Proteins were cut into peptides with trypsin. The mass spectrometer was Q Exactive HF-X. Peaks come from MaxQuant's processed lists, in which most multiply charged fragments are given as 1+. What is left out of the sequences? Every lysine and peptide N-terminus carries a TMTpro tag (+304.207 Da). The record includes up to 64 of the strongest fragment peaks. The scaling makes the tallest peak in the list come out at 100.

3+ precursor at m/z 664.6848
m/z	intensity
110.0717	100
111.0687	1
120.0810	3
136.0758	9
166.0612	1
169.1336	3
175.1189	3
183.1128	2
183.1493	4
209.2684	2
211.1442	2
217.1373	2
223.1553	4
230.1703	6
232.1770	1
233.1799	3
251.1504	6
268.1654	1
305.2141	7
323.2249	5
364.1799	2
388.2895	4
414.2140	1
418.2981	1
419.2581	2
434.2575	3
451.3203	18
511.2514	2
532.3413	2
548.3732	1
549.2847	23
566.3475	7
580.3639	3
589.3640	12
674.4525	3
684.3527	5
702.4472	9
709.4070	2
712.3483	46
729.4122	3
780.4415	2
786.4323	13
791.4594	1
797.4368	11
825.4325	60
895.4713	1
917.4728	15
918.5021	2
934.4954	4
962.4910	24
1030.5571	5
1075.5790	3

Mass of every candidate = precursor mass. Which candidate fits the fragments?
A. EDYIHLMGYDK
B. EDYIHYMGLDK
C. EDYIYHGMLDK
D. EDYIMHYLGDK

A.

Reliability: very strong
Peaks accounted for:
451.3203 y1
566.3475 y2
729.4122 y3
786.4323 y4
917.4728 y5
1030.5571 y6
434.2575 b1
549.2847 b2
712.3483 b3
825.4325 b4
962.4910 b5
1075.5790 b6
684.3527 a3
797.4368 a4
934.4954 a5
223.1553 internal IH-CO
251.1504 internal IH
414.2140 internal YIH
110.0717 Imm-H
136.0758 Imm-Y
305.2141 whole tag